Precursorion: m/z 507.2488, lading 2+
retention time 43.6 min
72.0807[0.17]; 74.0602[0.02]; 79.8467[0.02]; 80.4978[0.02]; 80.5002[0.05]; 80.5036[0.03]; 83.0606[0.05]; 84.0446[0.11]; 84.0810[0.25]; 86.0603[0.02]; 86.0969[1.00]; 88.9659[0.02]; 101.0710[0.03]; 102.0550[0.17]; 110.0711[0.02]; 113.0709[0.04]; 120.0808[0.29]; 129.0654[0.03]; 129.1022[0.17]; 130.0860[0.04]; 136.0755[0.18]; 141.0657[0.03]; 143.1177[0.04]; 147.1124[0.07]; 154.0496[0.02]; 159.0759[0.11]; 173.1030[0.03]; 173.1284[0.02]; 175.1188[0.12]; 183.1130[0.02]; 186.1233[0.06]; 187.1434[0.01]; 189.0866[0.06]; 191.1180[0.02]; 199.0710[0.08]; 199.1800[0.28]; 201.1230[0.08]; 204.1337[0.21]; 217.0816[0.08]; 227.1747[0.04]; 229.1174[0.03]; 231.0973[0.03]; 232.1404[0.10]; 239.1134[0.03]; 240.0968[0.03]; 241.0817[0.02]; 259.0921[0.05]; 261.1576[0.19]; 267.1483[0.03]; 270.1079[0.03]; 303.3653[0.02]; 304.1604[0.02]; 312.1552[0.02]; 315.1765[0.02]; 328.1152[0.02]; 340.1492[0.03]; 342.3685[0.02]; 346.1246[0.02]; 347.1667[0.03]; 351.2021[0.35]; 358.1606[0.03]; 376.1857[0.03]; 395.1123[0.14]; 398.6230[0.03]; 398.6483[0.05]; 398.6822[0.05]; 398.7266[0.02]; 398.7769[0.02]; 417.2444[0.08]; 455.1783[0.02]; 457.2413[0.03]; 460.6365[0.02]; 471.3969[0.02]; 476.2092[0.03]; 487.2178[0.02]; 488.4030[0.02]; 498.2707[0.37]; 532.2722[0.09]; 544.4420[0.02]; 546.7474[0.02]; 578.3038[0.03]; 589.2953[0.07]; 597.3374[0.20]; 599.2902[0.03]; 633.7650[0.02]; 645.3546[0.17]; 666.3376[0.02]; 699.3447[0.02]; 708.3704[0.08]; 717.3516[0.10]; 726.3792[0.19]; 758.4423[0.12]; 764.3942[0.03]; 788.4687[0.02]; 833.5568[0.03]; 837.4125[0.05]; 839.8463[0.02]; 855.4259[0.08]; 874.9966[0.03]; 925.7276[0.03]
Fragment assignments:
- 147.1124: y1+ +K
- 204.1337: y2+ +G
- 351.2021: y3+ +F
- 498.2707: y4+ +F
- 597.3374: y5+ +V
- 726.3792: y6+ +E
- 855.4259: y7+ +E
- 159.0759: b2+ +AS
- 129.1022: y1-H2O+
- 130.0860: y1-NH3+
- 186.1233: y2-H2O+
- 708.3704: y6-H2O+
- 837.4125: y7-H2O+
- 141.0657: b2-H2O+
- 270.1079: b3-H2O+
- 328.1152: SEE-H2O internal
- 340.1492: EEV-H2O internal
- 346.1246: SEE internal
- 358.1606: EEV internal
- 376.1857: EVF internal
- 72.0807: V immonium
- 84.0446: E-H2O immonium
- 84.0810: K-NH3 immonium
- 102.0550: E immonium
- 120.0808: F immonium
First choice: ASEEVFFGK
Certainty: 99%
Chemical formula: C47H68N10O15 | Calculated monoisotopic mass: 1012.4866 Da | Mass error: -3.5 ppm | Explained intensity: 42% | Backbone bonds with an ion: 7 of 8 | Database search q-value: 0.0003 | Protein match: Afg3-like protein 2 (M41 family) (A0A3Q0KS05) | Location: 577-585 | Species: Schistosoma mansoni | Stretches of unproven order: A1-S2

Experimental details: Sample: Schistosoma mansoni. Sample details: material: esophageal fragment of adult worm; time: adult, 45 days after mouse infection. The protease used was trypsin. MS/MS acquired on Q Exactive HF.